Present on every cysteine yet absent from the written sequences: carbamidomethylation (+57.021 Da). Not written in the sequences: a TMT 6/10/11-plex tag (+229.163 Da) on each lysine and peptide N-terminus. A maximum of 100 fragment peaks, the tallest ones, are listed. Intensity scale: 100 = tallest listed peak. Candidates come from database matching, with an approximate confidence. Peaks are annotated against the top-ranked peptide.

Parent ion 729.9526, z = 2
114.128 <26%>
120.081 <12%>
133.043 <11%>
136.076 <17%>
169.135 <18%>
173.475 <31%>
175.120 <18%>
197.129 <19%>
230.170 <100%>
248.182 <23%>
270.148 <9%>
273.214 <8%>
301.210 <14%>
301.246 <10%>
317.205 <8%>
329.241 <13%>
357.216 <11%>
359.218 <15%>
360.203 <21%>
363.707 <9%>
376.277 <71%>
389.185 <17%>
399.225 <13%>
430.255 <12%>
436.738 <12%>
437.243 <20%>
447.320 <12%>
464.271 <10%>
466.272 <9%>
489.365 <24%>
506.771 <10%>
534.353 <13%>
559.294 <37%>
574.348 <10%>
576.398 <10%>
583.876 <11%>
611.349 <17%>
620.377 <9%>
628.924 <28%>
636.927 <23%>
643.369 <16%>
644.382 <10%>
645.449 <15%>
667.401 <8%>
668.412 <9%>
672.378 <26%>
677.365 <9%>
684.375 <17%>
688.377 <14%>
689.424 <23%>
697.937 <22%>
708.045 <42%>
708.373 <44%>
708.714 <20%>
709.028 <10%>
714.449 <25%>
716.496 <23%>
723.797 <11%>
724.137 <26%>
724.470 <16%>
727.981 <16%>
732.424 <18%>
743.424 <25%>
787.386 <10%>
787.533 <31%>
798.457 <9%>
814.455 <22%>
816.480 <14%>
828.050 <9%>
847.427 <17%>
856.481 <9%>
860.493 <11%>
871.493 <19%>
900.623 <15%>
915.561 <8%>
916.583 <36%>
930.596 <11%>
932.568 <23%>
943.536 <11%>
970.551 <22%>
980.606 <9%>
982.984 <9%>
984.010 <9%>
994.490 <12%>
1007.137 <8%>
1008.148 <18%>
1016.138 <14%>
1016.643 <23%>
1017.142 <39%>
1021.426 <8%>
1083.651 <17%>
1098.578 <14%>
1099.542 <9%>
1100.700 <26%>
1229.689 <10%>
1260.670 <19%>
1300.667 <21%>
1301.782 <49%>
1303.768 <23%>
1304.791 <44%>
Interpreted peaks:
| m/z | ion |
|---|---|
| 376.28 | y1 +K |
| 489.37 | y2 +L |
| 645.45 | y4 +GV |
| 716.50 | y5 +A |
| 787.53 | y6 +A |
| 900.62 | y7 +I |
| 1100.70 | y9 +AE |
| 359.22 | b1 +E |
| 430.26 | b2 +A |
| 559.29 | b3 +E |
| 672.38 | b4 +I |
| 743.42 | b5 +A |
| 814.46 | b6 +A |
| 871.49 | b7 +G |
| 970.55 | b8 +V |
| 1083.65 | b9 +L |
| 230.17 | tag ion |
Candidate: EAEIAAGVLK
Probability: 99%
Close rivals: none
Formula: C60[13C]8H117N13[15N]2O19
Calculated mass: 1457.8859 Da
Share of listed intensity explained: 27%
Backbone bonds with an ion: 9 of 9
Taxon: Chlamydomonas reinhardtii
Neutral mass: 1457.891 Da
Stretches of unproven order: none

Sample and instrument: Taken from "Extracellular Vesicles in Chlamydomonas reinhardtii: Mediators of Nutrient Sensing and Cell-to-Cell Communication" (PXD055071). Source organism: Chlamydomonas reinhardtii. Proteolysis: trypsin. Instrument: Orbitrap Fusion; fragmentation: HCD.